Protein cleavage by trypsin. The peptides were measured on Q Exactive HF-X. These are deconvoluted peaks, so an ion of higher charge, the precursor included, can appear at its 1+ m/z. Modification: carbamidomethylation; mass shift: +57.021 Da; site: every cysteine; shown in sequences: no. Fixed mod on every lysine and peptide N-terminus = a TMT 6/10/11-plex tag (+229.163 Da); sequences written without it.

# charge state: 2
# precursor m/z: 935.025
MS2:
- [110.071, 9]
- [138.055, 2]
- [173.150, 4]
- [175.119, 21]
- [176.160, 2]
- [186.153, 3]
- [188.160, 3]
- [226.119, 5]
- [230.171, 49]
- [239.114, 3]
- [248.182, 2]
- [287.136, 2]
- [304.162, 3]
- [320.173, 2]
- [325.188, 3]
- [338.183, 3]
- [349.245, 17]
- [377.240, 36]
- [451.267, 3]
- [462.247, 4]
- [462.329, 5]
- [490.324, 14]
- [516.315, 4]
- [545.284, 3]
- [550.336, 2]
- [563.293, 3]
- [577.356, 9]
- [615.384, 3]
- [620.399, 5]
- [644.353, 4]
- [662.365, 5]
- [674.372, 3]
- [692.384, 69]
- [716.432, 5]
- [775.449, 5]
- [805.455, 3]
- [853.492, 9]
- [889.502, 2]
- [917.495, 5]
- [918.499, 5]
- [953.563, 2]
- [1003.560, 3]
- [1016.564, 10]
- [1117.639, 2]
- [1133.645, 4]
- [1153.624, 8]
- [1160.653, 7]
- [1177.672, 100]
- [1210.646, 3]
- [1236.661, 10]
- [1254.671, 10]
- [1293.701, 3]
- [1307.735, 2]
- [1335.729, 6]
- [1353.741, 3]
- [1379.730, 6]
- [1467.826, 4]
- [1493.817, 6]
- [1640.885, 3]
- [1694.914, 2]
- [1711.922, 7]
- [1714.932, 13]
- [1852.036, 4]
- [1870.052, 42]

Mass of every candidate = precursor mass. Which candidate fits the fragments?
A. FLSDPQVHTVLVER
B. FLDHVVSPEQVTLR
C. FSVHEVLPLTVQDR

Pick A, FLSDPQVHTVLVER. Counting the matched b and y ions gives 17 for A, 5 for B and 3 for C.

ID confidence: 0.99
Explained peaks: y10 = 1177.672; b4 = 692.384; intact tag = 230.171; b1 = 377.240; y1 = 175.119; a1 = 349.245; b2 = 490.324; b9 = 1254.671; b9-H2O = 1236.661; b7 = 1016.564; immonium H = 110.071; y7 = 853.492; b3 = 577.356; b8 = 1153.624; y10-NH3 = 1160.653; b10-H2O = 1335.729; y12 = 1379.730; y6 = 716.432; int. PQVHTV = 662.365; int. PQ = 226.119; b6 iso1 = 918.499; a2 = 462.329; b6 = 917.495; y4 = 516.315; int. PQVH = 462.247; y5 = 615.384; int. PQVHT = 563.293; b4-H2O = 674.372; int. PQV = 325.188; int. HT = 239.114; y2 = 304.162; int. VHT = 338.183; b10 = 1353.741; int. HTVL = 451.267; int. VHT-H2O = 320.173; a6 = 889.502; y2-NH3 = 287.136